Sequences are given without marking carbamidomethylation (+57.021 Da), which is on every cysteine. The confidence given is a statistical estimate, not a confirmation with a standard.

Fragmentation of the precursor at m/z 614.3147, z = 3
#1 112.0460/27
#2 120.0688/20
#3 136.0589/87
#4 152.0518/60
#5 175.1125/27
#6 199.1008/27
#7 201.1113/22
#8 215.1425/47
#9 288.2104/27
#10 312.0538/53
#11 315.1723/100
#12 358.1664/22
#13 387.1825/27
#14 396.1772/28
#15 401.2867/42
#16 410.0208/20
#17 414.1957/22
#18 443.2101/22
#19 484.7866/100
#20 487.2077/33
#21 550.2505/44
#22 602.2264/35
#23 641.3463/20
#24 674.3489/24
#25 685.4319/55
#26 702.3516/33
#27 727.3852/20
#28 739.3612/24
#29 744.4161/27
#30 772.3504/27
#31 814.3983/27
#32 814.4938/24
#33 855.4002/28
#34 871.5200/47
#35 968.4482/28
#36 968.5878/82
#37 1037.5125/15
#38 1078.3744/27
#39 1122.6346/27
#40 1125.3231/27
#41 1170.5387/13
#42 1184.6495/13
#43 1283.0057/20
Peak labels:
ion	m/z
a2	215.1425
y2	288.2104
y3	401.2867
y9²⁺	484.7866
b4	487.2077
b5	602.2264
y6	685.4319
b7	772.3504
y7	814.4938
y8	871.5200
y11-H2O	1122.6346
Likeliest peptide: LEEDDVATPGEGQVLLR (confidence 90%)
Mods: none | Theoretical neutral mass: 1839.9214 Da | Precursor error: +0.5 ppm | Bond coverage: 9 of 16 | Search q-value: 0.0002 | Neutral mass: 1839.922 Da

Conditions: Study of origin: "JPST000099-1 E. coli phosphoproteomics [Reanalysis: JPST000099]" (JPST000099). Organism: Escherichia coli. Conditions of this sample: extract: phosphopeptide enrichment. Proteins were cut into peptides with trypsin. Acquisition was done on TripleTOF 5600.